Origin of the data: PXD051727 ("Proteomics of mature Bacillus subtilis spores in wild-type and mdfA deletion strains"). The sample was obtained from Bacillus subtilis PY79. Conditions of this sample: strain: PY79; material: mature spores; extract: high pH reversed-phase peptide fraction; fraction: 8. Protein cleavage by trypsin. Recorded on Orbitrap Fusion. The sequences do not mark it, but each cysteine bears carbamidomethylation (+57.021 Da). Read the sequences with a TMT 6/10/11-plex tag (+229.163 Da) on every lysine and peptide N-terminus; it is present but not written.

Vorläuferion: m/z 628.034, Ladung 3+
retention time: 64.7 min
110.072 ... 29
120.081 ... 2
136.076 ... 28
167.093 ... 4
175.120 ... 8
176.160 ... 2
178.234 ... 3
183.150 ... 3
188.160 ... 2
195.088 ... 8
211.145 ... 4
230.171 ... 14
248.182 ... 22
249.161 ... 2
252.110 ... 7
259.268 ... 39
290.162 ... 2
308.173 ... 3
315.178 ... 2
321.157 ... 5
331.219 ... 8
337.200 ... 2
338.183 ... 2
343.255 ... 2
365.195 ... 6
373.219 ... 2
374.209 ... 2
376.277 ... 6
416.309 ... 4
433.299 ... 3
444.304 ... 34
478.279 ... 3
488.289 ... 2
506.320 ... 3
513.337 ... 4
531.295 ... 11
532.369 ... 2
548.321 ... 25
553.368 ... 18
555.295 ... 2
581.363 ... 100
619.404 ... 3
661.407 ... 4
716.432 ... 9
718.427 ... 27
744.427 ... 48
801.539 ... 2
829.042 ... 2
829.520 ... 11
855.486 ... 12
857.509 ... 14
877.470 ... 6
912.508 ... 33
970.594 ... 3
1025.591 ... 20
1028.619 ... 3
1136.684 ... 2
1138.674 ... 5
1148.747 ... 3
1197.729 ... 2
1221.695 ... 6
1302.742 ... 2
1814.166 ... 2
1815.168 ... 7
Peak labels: {"Imm-H": 110.07, "Imm-Y": 136.08, "GH-CO internal": 167.09, "y1": 175.12, "IP-CO internal": 183.15, "GH internal": 195.09, "IP internal": 211.15, "whole tag": 230.17, "GHG internal": 252.11, "IGH internal": 308.17, "y2-NH3": 321.16, "b1": 331.22, "y2": 338.18, "IGHG internal": 365.20, "PLY internal": 374.21, "a2": 416.31, "b2": 444.30, "y4-NH3": 531.30, "y4": 548.32, "a3": 553.37, "b3": 581.36, "y5": 661.41, "a4": 716.43, "y6": 718.43, "b4": 744.43, "a5": 829.52, "y7": 855.49, "b5": 857.51, "y8": 912.51, "b6": 970.59, "y9": 1025.59, "y10": 1138.67, "b9": 1221.70}
Match: TLHYIIGHGIPLYR (confidence 0.99)
Molecular formula: C87[13C]4H141N22[15N]O20
Theoretical neutral mass: 1881.0828 Da
Share of listed intensity explained: 79%
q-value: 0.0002
Source protein: UV DNA damage endonuclease (uvsE, P45864)
Order taken from the database: P11-L12